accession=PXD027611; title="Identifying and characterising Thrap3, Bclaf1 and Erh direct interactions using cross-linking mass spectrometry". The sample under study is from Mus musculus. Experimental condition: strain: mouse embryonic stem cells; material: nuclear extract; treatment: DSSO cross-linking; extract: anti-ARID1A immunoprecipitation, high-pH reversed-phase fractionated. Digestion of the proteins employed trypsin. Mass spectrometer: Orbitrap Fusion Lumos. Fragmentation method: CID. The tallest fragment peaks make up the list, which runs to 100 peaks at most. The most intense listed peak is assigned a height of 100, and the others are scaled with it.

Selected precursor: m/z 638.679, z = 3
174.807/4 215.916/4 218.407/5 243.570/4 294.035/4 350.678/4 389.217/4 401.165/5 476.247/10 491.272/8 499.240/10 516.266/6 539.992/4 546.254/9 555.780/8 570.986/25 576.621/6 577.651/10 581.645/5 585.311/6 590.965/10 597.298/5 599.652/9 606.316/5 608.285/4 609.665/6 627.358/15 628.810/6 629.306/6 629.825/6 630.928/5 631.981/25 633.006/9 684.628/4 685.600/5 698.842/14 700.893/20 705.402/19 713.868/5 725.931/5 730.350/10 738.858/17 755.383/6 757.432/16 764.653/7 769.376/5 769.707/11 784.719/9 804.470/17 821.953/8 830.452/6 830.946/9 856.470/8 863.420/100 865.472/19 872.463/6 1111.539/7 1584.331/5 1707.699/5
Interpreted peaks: {"y4": 491.272, "y6 +TI": 705.402, "y7 +V": 804.470, "y11^2+": 627.358, "y12^2+ +F": 700.893, "y13^2+ +L": 757.432, "y14^2+ +E": 821.953, "y15^2+ +S": 865.472, "y16^3+ +P": 609.665, "b4": 401.165, "b9^2+": 499.240, "b10^2+ +I": 555.780, "b15^2+": 830.452, "y15-H2O^2+": 856.470, "parent-NH3^3+": 633.006}
Suggested sequence: SPSELFAQHIVTIVHHV, 0.99
PTMs: none | Monoisotopic mass: 1913.0159 Da | Intensity explained: 29% | Protein match: Thyroid hormone receptor-associated protein 3 (Thrap3, Q569Z6) | Residues: 619-635 | Taxon: Mus musculus | Precursor neutral mass: 1913.015 Da | Cleavage: one end was not made by the enzyme